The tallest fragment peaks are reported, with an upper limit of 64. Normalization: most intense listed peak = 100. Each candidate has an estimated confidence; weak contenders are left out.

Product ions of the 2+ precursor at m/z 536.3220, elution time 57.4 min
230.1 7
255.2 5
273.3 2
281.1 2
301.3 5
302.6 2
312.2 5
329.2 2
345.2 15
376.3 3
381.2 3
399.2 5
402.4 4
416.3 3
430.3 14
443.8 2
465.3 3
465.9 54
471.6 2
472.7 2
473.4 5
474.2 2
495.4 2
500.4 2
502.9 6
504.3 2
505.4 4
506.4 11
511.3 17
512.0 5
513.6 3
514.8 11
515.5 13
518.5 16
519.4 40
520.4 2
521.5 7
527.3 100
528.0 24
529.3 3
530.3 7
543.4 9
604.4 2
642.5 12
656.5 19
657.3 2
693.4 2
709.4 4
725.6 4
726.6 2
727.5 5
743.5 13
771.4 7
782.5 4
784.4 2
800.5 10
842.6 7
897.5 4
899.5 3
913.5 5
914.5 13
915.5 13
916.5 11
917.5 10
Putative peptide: [TMT6plex]-AELISGPR
Estimated confidence: 99%
Next best: none found
Modifications: a TMT 6/10/11-plex tag on the N-terminus; Chemical formula: C44[13C]4H83N12[15N]O14; Mass error: +0.7 ppm; Bonds covered: 7 of 7; Source protein: Vitamin K-dependent gamma-carboxylase (GGCX, P38435); Taxon: Homo sapiens; Observed mass: 1070.629 Da; Residues whose order the peaks leave open: none
Peak annotations: 329.2 = y3 | 416.3 = y4 | 529.3 = y5 | 642.5 = y6 | 771.4 = y7 | 301.3 = b1 | 430.3 = b2 | 543.4 = b3 | 656.5 = b4 | 743.5 = b5 | 800.5 = b6 | 897.5 = b7 | 255.2 = y2-NH3 | 312.2 = y3-NH3 | 399.2 = y4-NH3 | 511.3 = y5-H2O | 782.5 = b6-H2O | 273.3 = a1 | 402.4 = a2 | 515.5 = a3 | 527.3 = precursor-H2O++ | 657.3 = b4 iso1

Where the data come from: Organism of origin: Homo sapiens. Cleaved with trypsin. Spectra were recorded on Orbitrap Fusion Lumos using CID fragmentation. Low-resolution MS/MS; allow 0.5 m/z on fragment masses.